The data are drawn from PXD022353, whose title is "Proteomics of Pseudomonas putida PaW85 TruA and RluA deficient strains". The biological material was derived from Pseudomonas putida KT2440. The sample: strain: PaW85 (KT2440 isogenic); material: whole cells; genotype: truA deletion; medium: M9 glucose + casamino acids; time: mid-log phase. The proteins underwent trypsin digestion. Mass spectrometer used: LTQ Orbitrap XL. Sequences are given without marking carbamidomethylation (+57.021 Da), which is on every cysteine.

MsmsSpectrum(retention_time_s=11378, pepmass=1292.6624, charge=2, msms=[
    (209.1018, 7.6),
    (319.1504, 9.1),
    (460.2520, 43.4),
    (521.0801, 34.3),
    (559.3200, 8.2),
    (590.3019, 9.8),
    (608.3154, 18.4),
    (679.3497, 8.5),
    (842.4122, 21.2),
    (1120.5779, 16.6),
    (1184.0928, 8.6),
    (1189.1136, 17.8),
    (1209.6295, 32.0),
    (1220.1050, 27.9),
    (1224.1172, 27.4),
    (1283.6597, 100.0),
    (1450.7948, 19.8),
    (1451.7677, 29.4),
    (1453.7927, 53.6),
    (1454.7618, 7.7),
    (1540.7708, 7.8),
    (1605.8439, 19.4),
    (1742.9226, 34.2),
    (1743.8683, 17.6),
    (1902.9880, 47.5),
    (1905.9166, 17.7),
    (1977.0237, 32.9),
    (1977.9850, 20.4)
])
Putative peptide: HAQGTIAYTTSPVHTIEAFVNQAK (fairly high)
Modified residues: none
Formula: C115H178N32O36
Monoisotopic mass: 2583.3082 Da
Bond coverage: 10 of 23
Protein: Pyruvate carboxylase subunit B (pycB, Q88C37)
Residues: 139-162
Taxon: Pseudomonas putida
Labelled peaks: {"y4": 460.2520, "y5": 559.3200, "y10": 1120.5779, "y13": 1453.7927, "y16": 1742.9226, "y18": 1977.0237, "y23++": 1224.1172, "b2": 209.1018, "b6": 608.3154, "b7": 679.3497, "b8": 842.4122, "b22++": 1184.0928, "b3-H2O": 319.1504, "b6-H2O": 590.3019, "prec-H2O++": 1283.6597}